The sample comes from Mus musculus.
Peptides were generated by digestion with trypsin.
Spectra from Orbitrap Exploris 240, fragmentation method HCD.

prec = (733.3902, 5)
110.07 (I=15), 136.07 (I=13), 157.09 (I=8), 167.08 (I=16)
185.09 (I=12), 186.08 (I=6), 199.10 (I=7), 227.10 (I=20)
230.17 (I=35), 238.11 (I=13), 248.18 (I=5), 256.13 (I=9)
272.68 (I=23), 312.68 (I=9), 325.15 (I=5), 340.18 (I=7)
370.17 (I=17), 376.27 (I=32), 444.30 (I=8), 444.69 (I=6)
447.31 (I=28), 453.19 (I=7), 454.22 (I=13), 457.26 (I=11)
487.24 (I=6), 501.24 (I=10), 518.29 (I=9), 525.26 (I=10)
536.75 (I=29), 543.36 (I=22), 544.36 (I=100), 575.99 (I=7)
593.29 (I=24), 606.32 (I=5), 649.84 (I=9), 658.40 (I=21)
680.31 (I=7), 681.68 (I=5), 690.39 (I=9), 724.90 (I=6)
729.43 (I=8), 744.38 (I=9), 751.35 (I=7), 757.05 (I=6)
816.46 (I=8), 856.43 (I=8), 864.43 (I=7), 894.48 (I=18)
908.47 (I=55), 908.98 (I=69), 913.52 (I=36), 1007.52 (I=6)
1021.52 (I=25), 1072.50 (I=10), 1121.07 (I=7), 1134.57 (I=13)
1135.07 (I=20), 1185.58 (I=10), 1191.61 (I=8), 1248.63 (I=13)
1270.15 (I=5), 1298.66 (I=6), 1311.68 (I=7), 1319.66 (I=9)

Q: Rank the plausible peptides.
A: YQSHRDTIALLC[+57.0215]K[+229.1629]PEPELNAAIPSANPAK[+229.1629]
Match probability: 99%

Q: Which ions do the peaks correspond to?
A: 110.07 = imm(H) | 136.07 = imm(Y) | 157.09 = PS-CO internal | 167.08 = PS-H2O internal | 185.09 = PS internal | 186.08 = NA internal | 199.10 = PE-CO internal | 227.10 = PE internal | 230.17 = intact tag | 238.11 = PSA-H2O internal | 256.13 = PSA internal | 272.68 = y(3)²⁺ | 340.18 = PEL internal | 370.17 = PSAN internal | 376.27 = y(1) | 444.69 = b(7)²⁺ | 447.31 = y(2) | 453.19 = PEPE internal | 454.22 = PELN internal | 457.26 = y(7)²⁺ | 501.24 = b(8)²⁺ | 518.29 = C[+57.0215]K[+229.1629] internal | 525.26 = PELNA internal | 536.75 = b(9)²⁺ | 544.36 = y(3) | 593.29 = b(10)²⁺ | 649.84 = b(11)²⁺ | 658.40 = y(4) | 680.31 = PEPELN internal | 729.43 = y(5) | 744.38 = C[+57.0215]K[+229.1629]PE internal | 816.46 = y(6) | 908.47 = b(13)²⁺ | 908.98 = b(13)²⁺ isotope | 913.52 = y(7) | 1021.52 = b(15)²⁺ | 1072.50 = b(9) | 1134.57 = b(17)²⁺ | 1135.07 = b(17)²⁺ isotope | 1185.58 = b(10) | 1298.66 = b(11)

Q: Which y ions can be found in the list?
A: y1, y2, y3, y4, y5, y6 and y7.

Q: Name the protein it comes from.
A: Programmed cell death 6-interacting protein (Pdcd6ip, Q9WU78), residues 513 to 541.